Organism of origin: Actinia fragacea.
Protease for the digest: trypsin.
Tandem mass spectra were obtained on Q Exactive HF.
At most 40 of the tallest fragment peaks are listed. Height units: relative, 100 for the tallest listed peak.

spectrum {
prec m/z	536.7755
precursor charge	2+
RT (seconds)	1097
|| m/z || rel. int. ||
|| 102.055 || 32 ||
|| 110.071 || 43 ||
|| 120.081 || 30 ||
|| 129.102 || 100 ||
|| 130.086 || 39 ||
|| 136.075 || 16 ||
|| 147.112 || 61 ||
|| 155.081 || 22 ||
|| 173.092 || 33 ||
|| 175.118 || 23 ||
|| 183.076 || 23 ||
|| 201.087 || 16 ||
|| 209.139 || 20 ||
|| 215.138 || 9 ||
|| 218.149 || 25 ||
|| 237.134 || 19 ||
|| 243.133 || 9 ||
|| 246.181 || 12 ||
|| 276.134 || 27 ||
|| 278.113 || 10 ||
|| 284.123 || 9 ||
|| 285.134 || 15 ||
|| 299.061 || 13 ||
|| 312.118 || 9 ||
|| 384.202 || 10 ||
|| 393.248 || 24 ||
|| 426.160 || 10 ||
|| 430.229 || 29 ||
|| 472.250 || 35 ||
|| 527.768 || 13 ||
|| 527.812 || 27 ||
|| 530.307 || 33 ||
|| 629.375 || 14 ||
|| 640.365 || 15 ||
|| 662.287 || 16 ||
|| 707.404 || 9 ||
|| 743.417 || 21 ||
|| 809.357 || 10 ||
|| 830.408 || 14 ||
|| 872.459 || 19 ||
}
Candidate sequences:
* EAENVHFVK - 99%
PTMs: none
Calculated mass: 1071.5349 Da
Error: +1.4 ppm
Bonds covered: 8 of 8
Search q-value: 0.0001
Source protein: heme oxygenase (biliverdin-producing) (LOC116298139, A0A6P8I4I4)
Position in protein: 253-261
Neutral mass: 1071.536 Da
Identified fragments:
- 102.055: a1
- 110.071: imm(H)
- 120.081: imm(F)
- 129.102: y1-H2O
- 130.086: y1-NH3
- 147.112: y1
- 173.092: a2
- 183.076: b2-H2O
- 201.087: b2
- 209.139: VH-CO internal
- 237.134: VH internal
- 246.181: y2
- 285.134: HF internal
- 312.118: b3-H2O
- 384.202: VHF internal
- 393.248: y3
- 426.160: b4-H2O
- 472.250: y8²⁺
- 527.768: prec-H2O²⁺
- 530.307: y4
- 629.375: y5
- 662.287: b6-H2O
- 743.417: y6
- 809.357: b7-H2O
- 872.459: y7